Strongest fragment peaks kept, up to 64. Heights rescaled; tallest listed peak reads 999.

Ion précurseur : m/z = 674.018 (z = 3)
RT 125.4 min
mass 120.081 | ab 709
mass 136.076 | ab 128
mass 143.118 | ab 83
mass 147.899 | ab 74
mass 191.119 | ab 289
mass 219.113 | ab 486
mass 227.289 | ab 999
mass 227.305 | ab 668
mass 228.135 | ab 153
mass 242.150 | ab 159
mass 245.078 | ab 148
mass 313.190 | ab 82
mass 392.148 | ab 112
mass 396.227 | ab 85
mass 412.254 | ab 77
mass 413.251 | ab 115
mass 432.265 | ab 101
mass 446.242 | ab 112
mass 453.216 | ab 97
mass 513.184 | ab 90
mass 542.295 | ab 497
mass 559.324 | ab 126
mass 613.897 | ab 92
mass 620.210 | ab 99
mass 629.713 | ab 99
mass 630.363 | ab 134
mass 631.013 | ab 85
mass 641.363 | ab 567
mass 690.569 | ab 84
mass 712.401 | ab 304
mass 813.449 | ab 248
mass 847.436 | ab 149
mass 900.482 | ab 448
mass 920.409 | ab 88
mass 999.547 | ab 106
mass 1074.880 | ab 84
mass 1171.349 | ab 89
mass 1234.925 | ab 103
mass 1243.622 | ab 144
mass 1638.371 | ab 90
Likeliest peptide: FAVGALAFDEVSTAVEH[+15.9949]LK
P(correct): 60%
Neutral mass: 2019.032 Da
Marked peaks:
- y3, 413.251
- y4, 542.295
- y5, 641.363
- y6, 712.401
- y7, 813.449
- y8, 900.482
- y9, 999.547
- y11, 1243.622
- b2, 219.113
- b5, 446.242
- b6, 559.324
- b7, 630.363
- y3-NH3, 396.227
- a2, 191.119
- int. AVG, 228.135
- int. GAL, 242.150
- int. DE, 245.078
- int. GALA, 313.190
- int. FDE, 392.148
- imm. F, 120.081

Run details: The sample was prepared from Arabidopsis thaliana. Recorded for this sample: strain: Col-0; material: seedlings, 7-day-old; extract: streptavidin pull-down of biotinylated proteins, on-bead trypsin digest. The proteins were cleaved with trypsin. For these measurements the instrument was Orbitrap Exploris 480 and fragmentation was done by HCD.